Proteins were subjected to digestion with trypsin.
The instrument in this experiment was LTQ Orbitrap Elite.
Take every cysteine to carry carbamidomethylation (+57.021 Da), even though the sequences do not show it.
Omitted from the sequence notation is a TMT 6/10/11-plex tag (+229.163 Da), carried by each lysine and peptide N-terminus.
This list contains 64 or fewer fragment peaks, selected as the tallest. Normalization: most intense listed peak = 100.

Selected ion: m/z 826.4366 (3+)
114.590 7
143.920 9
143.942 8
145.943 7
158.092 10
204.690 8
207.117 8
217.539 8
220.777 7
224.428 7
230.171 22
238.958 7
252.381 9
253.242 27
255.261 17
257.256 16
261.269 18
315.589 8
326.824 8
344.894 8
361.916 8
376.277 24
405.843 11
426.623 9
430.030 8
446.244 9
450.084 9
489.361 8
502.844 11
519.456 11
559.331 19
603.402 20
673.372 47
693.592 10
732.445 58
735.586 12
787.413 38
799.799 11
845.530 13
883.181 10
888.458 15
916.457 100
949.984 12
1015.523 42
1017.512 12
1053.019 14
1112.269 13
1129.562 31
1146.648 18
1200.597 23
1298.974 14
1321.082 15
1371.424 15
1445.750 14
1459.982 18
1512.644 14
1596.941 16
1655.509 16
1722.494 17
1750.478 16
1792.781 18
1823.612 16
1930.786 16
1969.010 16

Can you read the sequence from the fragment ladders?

Charge 3+ and m/z 826.4366 put the neutral mass of the precursor at 2476.288 Da.

y series, read from the C-terminus, starting from water plus a proton (19.018):
y1 376.277: +357.259 = K(+229.16)
y2 489.361: +113.084 = L/I
y3 603.402: +114.041 = N
y4 732.445: +129.043 = E
y5 845.530: +113.085 = L/I
y ion 1146.648: +301.118 = possibly D + W
What remains between the final y ion and the whole peptide (MH+)? 1330.65 = residues left unassigned

In the b series, reading runs from the N-terminus and begins at a proton (1.007):
b2 446.244: +445.237 = possibly D + T, or E + S, after taking off the terminal +229.16
b3 559.331: +113.087 = L/I
b4 673.372: +114.041 = N
b5 787.413: +114.041 = N
b6 916.457: +129.044 = E
b7 1015.523: +99.066 = V
b8 1129.562: +114.039 = N
b9 1200.597: +71.035 = A

The complement of y 1146.648 lies 131.06 from b 1200.597: M

That gives [gap 445.237]LNNEVNAM[gap 301.118]LENLK; these steps do not settle the rest. Read L as L or I.

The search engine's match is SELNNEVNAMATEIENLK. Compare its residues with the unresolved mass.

445.237: (+229.16)-SE, 445.238 by calculation
301.118: ATE, 301.127 by calculation
Whole peptide: calculated 2476.288 Da, measured 2476.288.

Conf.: 99%
Peaks accounted for:
- 230.171: intact tag
- 376.277: y1
- 446.244: b2
- 489.361: y2
- 559.331: b3
- 603.402: y3
- 673.372: b4
- 732.445: y4
- 787.413: b5
- 845.530: y5
- 888.458: a6
- 916.457: b6
- 1015.523: b7
- 1129.562: b8
- 1146.648: y8
- 1200.597: b9
- 1445.750: y11-NH3